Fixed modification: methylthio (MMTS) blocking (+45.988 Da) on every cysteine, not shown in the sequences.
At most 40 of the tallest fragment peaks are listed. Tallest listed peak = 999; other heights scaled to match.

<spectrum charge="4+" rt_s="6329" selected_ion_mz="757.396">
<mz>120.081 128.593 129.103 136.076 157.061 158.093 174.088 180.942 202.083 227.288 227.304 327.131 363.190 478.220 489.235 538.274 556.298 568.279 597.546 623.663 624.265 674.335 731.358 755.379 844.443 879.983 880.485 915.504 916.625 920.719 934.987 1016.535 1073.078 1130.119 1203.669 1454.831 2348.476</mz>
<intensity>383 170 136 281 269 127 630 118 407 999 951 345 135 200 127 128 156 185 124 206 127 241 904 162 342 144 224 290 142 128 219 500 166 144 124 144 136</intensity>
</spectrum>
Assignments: 363.190 is y3 | 478.220 is y4 | 674.335 is y6 | 731.358 is y7 | 844.443 is y8 | 1203.669 is y11 | 879.983 is y16++ | 915.504 is y17++ | 1016.535 is y19++ | 1073.078 is y20++ | 202.083 is b2 | 129.103 is y1-H2O | 624.265 is b6-NH3 | 174.088 is a2 | 327.131 is internal PND | 556.298 is internal PAHHL | 568.279 is internal PNDLQ | 120.081 is Imm-F | 880.485 is y16++ 13C
Putative peptide: NSPNDLQLLSDAPAHHLFVLLGPVDESK
Match probability: 0.90
Calculated monoisotopic mass: 3025.5509 Da
Cleavages seen: 11 of 27
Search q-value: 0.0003

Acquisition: Material from Arabidopsis thaliana was analysed. Sample details: strain: Col-0; material: seedlings, 7-day-old; extract: streptavidin pull-down of biotinylated proteins, on-bead trypsin digest. Digestion was done with trypsin. The peptide ions were fragmented by HCD; the mass spectrometer was Orbitrap Exploris 480.